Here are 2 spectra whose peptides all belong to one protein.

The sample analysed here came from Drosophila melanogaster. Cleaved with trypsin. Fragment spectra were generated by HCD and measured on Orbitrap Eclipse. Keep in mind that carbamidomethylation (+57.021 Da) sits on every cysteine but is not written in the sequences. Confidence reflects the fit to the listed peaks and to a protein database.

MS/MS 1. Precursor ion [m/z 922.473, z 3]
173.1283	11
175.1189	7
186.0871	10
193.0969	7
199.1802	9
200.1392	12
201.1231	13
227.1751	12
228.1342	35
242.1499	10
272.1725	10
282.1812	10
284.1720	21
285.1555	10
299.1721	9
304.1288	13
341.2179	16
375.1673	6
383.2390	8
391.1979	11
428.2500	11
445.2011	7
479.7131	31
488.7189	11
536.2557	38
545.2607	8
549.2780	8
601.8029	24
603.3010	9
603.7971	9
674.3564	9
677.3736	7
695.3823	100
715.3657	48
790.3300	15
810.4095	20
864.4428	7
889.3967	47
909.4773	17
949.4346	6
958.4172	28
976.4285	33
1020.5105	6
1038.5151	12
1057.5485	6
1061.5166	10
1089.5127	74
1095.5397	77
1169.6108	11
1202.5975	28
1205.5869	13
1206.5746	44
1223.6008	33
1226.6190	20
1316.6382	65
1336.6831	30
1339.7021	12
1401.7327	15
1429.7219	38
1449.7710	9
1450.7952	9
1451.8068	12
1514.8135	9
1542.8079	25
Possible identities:
1. (pyro)-QSRQCFVSILNIIQGEVDPSQVHK - 99%
What each peak is: 173.1283 (int SI-CO), 186.0871 (int QG), 199.1802 (int IL-CO), 200.1392 (int LN-CO), 201.1231 (int SI), 227.1751 (int IL), 228.1342 (int LN), 242.1499 (int IQ), 284.1720 (y2), 299.1721 (int IQG), 341.2179 (int ILN), 383.2390 (y3), 428.2500 (int SILN), 445.2011 (b7 2+), 479.7131 (b8-H2O 2+), 488.7189 (b8 2+), 536.2557 (b9-H2O 2+), 545.2607 (b9 2+), 549.2780 (int PSQVH), 601.8029 (b10 2+), 603.3010 (y11-H2O 2+), 603.7971 (y11-H2O 2+ M+1), 677.3736 (y6-H2O), 695.3823 (y6), 715.3657 (b12 2+), 790.3300 (b6), 810.4095 (y7), 864.4428 (b15 2+), 889.3967 (b7), 909.4773 (y8), 958.4172 (b8-H2O), 976.4285 (b8), 1020.5105 (y9-H2O), 1038.5151 (y9), 1061.5166 (a9), 1089.5127 (b9), 1095.5397 (y10), 1202.5975 (b10), 1205.5869 (y11-H2O), 1206.5746 (y11-NH3), 1223.6008 (y11), 1316.6382 (b11), 1336.6831 (y12), 1401.7327 (a12), 1429.7219 (b12), 1449.7710 (y13), 1514.8135 (a13), 1542.8079 (b13)

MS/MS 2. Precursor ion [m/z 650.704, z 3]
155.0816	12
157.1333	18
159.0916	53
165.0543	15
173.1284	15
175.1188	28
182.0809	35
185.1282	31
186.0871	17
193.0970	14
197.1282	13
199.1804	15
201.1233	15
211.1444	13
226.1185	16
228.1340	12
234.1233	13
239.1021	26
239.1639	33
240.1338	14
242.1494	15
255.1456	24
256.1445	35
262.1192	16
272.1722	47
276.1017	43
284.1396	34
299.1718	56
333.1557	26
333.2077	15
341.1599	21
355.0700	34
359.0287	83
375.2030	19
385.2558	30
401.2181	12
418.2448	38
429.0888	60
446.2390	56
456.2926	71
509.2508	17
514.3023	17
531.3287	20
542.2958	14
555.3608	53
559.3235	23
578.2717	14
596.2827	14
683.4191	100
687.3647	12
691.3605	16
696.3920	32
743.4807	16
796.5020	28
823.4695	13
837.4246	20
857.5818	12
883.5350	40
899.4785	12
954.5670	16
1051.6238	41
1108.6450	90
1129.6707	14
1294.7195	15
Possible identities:
1. LANFIPWGPASIQVALPR - 99%
What each peak is: 155.0816 (int GP), 157.1333 (a2), 159.0916 (Imm-W), 173.1284 (int SI-CO), 175.1188 (y1), 185.1282 (b2), 186.0871 (int AN), 201.1233 (int SI), 211.1444 (int IP), 226.1185 (int GPA), 228.1340 (int QV), 234.1233 (int NF-CO), 242.1494 (int IQ), 255.1456 (y2-NH3), 256.1445 (int PW-CO), 262.1192 (int NF), 272.1722 (y2), 284.1396 (int PW), 299.1718 (b3), 333.1557 (int ANF), 341.1599 (int PWG), 375.2030 (int NFI), 385.2558 (y3), 418.2448 (a4), 446.2390 (b4), 456.2926 (y4), 509.2508 (int PWGPA), 531.3287 (a5), 542.2958 (b5-NH3), 555.3608 (y5), 559.3235 (b5), 596.2827 (int PWGPAS), 683.4191 (y6), 696.3920 (y13 2+), 796.5020 (y7), 883.5350 (y8), 899.4785 (b8), 954.5670 (y9), 1051.6238 (y10), 1108.6450 (y11), 1294.7195 (y12)

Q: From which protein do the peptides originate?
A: Tubulin gamma-2 chain (gammaTub37C, P42271).

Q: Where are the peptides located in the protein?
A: QSRQCFVSILNIIQGEVDPSQVHK (313-336), LANFIPWGPASIQVALPR (346-363).

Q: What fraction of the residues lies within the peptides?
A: Coverage 9% (42/457 residues).